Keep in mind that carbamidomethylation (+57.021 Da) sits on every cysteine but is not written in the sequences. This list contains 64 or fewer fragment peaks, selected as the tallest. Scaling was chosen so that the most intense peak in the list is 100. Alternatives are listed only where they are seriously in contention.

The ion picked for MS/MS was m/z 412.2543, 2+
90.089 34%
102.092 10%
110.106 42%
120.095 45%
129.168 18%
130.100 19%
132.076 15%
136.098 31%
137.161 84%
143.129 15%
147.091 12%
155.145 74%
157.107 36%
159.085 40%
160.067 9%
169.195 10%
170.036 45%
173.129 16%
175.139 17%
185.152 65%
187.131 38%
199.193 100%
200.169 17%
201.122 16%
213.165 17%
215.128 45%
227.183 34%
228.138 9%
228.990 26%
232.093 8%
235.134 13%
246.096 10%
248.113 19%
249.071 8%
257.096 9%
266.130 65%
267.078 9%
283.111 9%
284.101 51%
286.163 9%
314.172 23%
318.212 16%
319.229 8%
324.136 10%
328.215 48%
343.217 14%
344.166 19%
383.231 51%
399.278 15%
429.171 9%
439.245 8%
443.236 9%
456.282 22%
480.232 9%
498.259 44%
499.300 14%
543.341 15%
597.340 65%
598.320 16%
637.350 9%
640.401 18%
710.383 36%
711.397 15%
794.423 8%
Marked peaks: -
Sequence: unknown

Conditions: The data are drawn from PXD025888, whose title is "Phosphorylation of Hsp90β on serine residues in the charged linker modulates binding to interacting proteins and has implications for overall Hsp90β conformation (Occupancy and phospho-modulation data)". The sample material stems from Homo sapiens. These spectra were measured on Orbitrap Fusion.